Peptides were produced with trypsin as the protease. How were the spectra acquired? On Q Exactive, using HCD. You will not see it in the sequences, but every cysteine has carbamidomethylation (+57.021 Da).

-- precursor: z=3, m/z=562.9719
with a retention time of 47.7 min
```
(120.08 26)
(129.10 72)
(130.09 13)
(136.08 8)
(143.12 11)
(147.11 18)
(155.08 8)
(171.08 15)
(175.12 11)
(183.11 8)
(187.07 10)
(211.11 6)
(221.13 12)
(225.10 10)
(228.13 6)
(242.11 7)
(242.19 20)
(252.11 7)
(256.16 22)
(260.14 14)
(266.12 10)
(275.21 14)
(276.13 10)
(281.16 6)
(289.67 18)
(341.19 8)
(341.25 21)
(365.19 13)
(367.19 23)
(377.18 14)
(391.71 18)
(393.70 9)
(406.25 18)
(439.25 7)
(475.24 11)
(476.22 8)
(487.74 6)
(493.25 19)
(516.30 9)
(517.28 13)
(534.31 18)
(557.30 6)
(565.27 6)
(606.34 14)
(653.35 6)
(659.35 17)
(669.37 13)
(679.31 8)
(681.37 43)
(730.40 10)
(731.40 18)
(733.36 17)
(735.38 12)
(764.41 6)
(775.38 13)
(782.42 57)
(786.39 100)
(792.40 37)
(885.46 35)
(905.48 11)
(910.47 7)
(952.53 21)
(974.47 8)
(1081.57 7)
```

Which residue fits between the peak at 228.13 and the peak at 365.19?
The residue matching the gap of 137.06 is histidine (H), residue mass 137.06.

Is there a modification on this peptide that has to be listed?
No, none to report.

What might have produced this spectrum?
LNHQLEGLTFQMKK
Probability correct: 0.99

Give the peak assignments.
Imm-F at 120.08 | y1-H2O at 129.10 | y1-NH3 at 130.09 | y1 at 147.11 | int(EG) at 187.07 | b2-NH3 at 211.11 | b2 at 228.13 | int(NH) at 252.11 | int(MK) at 260.14 | int(HQ) at 266.12 | y2 at 275.21 | int(FQ) at 276.13 | y5++ at 341.19 | b3 at 365.19 | int(TFQ) at 377.18 | y6++ at 391.71 | y3 at 406.25 | y7-H2O++ at 439.25 | b4-H2O at 475.24 | b4-NH3 at 476.22 | b4 at 493.25 | y4-H2O at 516.30 | y4-NH3 at 517.28 | y4 at 534.31 | prec-NH3+++ at 557.30 | b5 at 606.34 | y11-NH3++ at 653.35 | y5 at 681.37 | b6 at 735.38 | y6-H2O at 764.41 | b7-NH3 at 775.38 | y6 at 782.42 | b7 at 792.40 | b8 at 905.48 | y8 at 952.53 | y9 at 1081.57